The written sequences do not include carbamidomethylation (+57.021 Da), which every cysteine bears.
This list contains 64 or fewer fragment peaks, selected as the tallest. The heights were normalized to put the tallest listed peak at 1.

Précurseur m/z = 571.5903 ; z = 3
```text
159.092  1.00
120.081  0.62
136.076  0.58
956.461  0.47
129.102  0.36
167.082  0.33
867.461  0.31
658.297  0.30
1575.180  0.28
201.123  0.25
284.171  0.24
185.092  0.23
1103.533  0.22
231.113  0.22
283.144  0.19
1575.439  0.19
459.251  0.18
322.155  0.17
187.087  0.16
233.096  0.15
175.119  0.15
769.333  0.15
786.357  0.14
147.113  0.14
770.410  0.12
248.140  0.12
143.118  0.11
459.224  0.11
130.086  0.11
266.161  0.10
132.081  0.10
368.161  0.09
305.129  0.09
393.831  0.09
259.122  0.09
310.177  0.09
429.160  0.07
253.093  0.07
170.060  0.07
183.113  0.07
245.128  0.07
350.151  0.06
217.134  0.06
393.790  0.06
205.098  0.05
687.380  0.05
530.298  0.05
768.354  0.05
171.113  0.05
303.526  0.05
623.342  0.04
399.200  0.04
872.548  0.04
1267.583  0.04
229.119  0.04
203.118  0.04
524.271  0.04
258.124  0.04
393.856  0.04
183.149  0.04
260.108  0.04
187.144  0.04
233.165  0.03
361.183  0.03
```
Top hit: EMWYFGLQCVDHK (0.99)
Elemental formula: C78H109N19O21S2; Calculated monoisotopic mass: 1711.7487 Da; Precursor error: +0.2 ppm; Cleavages seen: 7 of 12
Identified fragments:
120.081  immonium F
129.102  y1-H2O+
130.086  y1-NH3+
136.076  immonium Y
143.118  int GL-CO
147.113  y1+
159.092  immonium W
171.113  int GL
205.098  int FG
233.096  a2+
253.093  int DH
260.108  int CV
266.161  y2-H2O+
284.171  y2+
322.155  int WY-CO
350.151  int WY
368.161  int YFG
399.200  y3+
429.160  b3-H2O+
658.297  y5+
768.354  y6-H2O+
769.333  y6-NH3+
786.357  y6+
956.461  y8+
1103.533  y9+

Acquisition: This one is from Schistosoma mansoni. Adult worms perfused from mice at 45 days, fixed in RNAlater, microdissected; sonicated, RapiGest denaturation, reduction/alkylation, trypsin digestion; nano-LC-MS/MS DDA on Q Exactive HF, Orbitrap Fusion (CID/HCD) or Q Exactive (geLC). Experimental condition: material: esophageal fragment; time: adult, 45 days after mouse infection. Cleaved with trypsin.